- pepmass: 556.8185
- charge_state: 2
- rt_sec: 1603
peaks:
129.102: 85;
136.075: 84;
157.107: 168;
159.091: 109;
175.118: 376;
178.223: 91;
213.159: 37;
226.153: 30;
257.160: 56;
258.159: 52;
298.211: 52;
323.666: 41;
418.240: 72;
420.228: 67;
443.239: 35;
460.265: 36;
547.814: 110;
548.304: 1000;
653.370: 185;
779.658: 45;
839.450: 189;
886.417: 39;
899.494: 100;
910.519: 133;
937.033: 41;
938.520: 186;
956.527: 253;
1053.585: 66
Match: RGPTLQWVR
Estimated confidence: 0.99
Not ruled out: -
Mods: none
Chemical formula: C50H81N17O12
Mass error: -2.3 ppm
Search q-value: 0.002
Protein match: Glycerol-3-phosphate dehydrogenase [NAD(P)+] (gpsA, A0QRJ6)
Observed mass: 1111.622 Da
Order taken from the database: G2-Q6
Assignments: 175.12 y1+, 460.27 y3+, 956.53 y8+, 653.37 b6+, 839.45 b7+, 420.23 b7++, 938.52 b8+, 157.11 y1-H2O+, 257.16 y2-NH3+, 443.24 y3-NH3+, 910.52 a8+, 547.81 precursor-H2O++, 548.30 precursor-NH3++, 159.09 immonium W

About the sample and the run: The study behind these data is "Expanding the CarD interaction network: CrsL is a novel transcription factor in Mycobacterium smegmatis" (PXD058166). The sample originates from Mycolicibacterium smegmatis. Recorded for this sample: material: cells; genotype: ApeB-FLAG; treatment: anhydrotetracycline induction; dose: 10 ng/mL anhydrotetracycline; time: stationary phase (24 h); medium: Middlebrook 7H9 with 0.2% glycerol and 0.05% Tween 80; extract: anti-FLAG immunoprecipitation eluate. Proteolytic enzyme: trypsin. Peptides were fragmented with HCD and the spectra were recorded on Orbitrap Fusion Lumos.